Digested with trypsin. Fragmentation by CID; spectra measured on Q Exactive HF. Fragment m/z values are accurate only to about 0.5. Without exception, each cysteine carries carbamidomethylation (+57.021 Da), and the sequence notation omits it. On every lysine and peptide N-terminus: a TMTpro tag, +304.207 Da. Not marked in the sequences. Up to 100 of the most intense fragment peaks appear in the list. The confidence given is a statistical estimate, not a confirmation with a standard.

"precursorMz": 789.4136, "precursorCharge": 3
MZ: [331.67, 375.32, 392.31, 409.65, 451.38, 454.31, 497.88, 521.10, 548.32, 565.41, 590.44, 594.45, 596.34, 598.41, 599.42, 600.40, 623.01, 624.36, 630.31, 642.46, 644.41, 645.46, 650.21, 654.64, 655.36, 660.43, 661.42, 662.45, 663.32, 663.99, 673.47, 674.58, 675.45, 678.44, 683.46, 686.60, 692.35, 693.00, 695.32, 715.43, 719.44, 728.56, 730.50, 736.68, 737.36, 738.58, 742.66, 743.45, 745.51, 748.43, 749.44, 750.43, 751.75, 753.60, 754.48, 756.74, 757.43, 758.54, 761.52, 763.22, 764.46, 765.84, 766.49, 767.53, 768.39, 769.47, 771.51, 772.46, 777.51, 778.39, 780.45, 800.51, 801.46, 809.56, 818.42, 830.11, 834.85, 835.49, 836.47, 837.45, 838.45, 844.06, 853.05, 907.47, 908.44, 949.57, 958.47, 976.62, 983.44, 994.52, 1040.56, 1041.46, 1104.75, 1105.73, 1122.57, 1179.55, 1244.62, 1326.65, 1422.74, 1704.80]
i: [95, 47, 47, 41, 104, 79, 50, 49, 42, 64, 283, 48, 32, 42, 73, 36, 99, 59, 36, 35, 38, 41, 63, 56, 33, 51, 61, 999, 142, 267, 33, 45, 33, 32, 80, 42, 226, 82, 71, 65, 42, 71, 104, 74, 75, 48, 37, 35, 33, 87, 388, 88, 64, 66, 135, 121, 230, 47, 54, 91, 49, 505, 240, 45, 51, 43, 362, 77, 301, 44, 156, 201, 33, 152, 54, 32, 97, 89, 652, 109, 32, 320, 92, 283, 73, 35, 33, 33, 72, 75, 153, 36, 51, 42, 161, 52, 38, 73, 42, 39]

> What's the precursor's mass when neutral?
Evaluating 3 × (m/z − 1.00728) gives 2365.219 Da.

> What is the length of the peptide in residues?
Length: 19 residues.

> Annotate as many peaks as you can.
331.67: y3++ | 392.31: b1 | 451.38: y1 | 497.88: b9++ | 548.32: y2-NH3 | 565.41: y2 | 590.44: b11++ | 623.01: y9++ | 644.41: y3-H2O | 662.45: y3 | 663.32: y3 M+1 | 663.99: b12++ | 692.35: b13++ | 719.44: b6-H2O | 730.50: y11++ | 737.36: b6 | 749.44: y4 | 750.43: y4 M+1 | 765.84: b14++ or y12++ | 800.51: b15-H2O++ | 809.56: b15++ | 836.47: y5 or b7 | 844.06: b16-H2O++ | 853.05: b16++ | 907.47: b8 | 908.44: b8 M+1 | 958.47: b18++ | 994.52: b9 | 1040.56: y7 | 1041.46: y7 M+1 | 1122.57: b10 | 1179.55: b11 | 1244.62: y9 | 1326.65: b12 | 1704.80: b16

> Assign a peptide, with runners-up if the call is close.
SSGGGSVASQGFGFSSPNK
Posterior probability: 99%

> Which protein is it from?
Nuclear pore complex protein Nup214 (NUP214, P35658), residues 1948 to 1966.

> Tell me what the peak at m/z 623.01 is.
m/z 623.01 is assigned as y9++, that is, the last 9 residues (GFGFSSPNK), charge 2+.

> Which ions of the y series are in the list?
y1, y2, y3, y4, y7, y9 and y11.